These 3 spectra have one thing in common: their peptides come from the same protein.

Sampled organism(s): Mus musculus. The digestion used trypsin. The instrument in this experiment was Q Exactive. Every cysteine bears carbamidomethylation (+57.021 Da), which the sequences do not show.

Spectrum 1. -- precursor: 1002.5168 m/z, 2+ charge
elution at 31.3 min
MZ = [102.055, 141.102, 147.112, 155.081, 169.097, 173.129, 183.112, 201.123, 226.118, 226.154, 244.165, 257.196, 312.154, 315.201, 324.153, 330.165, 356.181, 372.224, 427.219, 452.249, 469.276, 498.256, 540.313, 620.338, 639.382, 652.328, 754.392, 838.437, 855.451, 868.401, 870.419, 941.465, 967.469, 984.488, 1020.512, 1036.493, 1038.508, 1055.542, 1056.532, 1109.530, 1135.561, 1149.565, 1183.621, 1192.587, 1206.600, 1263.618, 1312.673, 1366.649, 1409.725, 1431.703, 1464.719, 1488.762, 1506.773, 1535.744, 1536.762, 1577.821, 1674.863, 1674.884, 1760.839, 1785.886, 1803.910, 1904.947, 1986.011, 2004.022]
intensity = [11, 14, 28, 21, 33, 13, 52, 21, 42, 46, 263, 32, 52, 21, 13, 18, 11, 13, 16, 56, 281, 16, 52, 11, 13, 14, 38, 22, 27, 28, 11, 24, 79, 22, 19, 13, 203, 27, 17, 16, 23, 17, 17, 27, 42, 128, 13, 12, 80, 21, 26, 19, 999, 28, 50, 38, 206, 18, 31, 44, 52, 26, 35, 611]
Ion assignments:
102.055 E immonium
141.102 int PA-CO
147.112 y1
155.081 int PG
169.097 int PA
173.129 a2
183.112 b2-H2O
201.123 b2
226.118 int APG
226.154 y2-H2O
244.165 y2
312.154 b3-H2O
315.201 y3
324.153 int PPE
330.165 b3
372.224 y4
427.219 b4
452.249 y5-NH3
469.276 y5
498.256 b5
540.313 y6
620.338 int PAPPEK
639.382 y7
652.328 int PPEKAE
838.437 y9-NH3
855.451 y9
967.469 y10-NH3
984.488 y10
1038.508 y11-NH3
1055.542 y11
1149.565 b11
1183.621 y12
1312.673 y13
1409.725 y14
1464.719 b14
1488.762 y15-H2O
1506.773 y15
1535.744 b15
1577.821 y16
1674.863 y17
1785.886 y18-H2O
1803.910 y18
1904.947 y19
2004.022 p
Candidates, best first:
1. VTEPAPPEKAESEVAPGAPK (prob. 99%)

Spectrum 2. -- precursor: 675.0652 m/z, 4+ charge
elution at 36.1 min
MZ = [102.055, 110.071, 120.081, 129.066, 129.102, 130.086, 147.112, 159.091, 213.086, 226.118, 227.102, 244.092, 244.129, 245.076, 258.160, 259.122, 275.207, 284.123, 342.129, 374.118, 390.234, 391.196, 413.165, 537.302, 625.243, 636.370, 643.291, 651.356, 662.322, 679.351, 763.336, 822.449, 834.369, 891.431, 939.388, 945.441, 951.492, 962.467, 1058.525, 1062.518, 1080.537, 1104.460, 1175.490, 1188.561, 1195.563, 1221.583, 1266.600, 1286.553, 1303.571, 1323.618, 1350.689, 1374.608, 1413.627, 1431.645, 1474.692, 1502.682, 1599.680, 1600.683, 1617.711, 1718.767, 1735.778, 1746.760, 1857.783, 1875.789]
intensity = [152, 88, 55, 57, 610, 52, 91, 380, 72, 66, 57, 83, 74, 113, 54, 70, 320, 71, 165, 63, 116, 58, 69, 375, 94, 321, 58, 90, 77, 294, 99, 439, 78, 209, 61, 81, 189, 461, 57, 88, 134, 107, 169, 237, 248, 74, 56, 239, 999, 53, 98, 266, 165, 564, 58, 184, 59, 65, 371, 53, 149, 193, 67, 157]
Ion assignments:
102.055 E immonium
110.071 H immonium
120.081 F immonium
129.066 int AG
129.102 y1-H2O
130.086 y1-NH3
147.112 y1
159.091 W immonium
213.086 int PD
227.102 int PE
244.092 int DAG
244.129 int DK
245.076 int ED
275.207 y2
284.123 int PDA
342.129 int PED
374.118 int DEE
390.234 y3
391.196 int FDK
413.165 int DAPE
537.302 y4
625.243 int PDAPED
636.370 y5
643.291 b13-H2O++
651.356 a7
679.351 b7
822.449 y6
891.431 b9
945.441 b10-NH3
951.492 y7
962.467 b10
1062.518 y8-H2O
1080.537 y8
1188.561 b12
1195.563 y9
1266.600 y10
1286.553 b13-NH3
1323.618 y11
1413.627 b15-H2O
1431.645 b15
1474.692 a16
1502.682 b16
1600.683 b17-NH3
1617.711 b17
1718.767 a18
1735.778 y15
1746.760 b18
1857.783 b19-H2O
1875.789 b19
Candidates, best first:
1. KASTGPHPDAPEDAGADEEWVFDKK (prob. 99%)

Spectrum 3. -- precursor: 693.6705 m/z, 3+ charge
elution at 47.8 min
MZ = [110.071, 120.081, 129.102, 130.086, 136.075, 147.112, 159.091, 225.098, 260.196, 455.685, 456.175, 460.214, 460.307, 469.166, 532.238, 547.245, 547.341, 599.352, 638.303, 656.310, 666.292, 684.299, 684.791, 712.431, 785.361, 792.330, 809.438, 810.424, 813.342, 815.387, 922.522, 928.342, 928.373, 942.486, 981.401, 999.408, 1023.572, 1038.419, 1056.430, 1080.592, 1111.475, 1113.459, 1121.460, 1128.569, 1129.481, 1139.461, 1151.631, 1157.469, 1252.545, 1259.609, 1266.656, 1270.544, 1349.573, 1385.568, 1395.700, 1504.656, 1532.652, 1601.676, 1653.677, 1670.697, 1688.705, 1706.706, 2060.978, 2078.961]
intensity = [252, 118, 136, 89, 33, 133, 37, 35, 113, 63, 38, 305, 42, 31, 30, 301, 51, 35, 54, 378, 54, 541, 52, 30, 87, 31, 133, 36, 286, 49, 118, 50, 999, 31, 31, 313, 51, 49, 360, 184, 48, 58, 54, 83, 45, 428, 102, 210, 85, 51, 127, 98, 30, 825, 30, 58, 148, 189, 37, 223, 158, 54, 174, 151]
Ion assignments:
110.071 H immonium
120.081 F immonium
129.102 y1-H2O
130.086 y1-NH3
147.112 y1
225.098 int SH
260.196 y2
455.685 b8-H2O++
456.175 b8-NH3++
460.214 b4
460.307 y4
469.166 int DSHE
547.245 b5
547.341 y5
656.310 a6
666.292 b6-H2O
684.299 b6
684.791 b13-NH3++
809.438 y7
813.342 b7
922.522 y8
928.373 b8
981.401 b9-H2O
999.408 b9
1023.572 y9
1038.419 b10-H2O
1056.430 b10
1080.592 y10
1129.481 a11
1139.461 b11-H2O
1151.631 y11
1157.469 b11
1252.545 b12-H2O
1266.656 y12
1270.544 b12
1385.568 b13
1395.700 y13
1504.656 a14
1532.652 b14
1601.676 b15-H2O
1688.705 b16-H2O
1706.706 b16
Candidates, best first:
1. RTSDSHEDAGTLDFSSLLK (prob. 99%)

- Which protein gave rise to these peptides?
  Myosin-binding protein C, cardiac-type (Mybpc3, Q3UIK0).

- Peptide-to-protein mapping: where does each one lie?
  VTEPAPPEKAESEVAPGAPK (102-121), RTSDSHEDAGTLDFSSLLK (288-306), KASTGPHPDAPEDAGADEEWVFDKK (696-720).

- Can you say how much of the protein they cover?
  64 of 1278 residues; coverage 5%.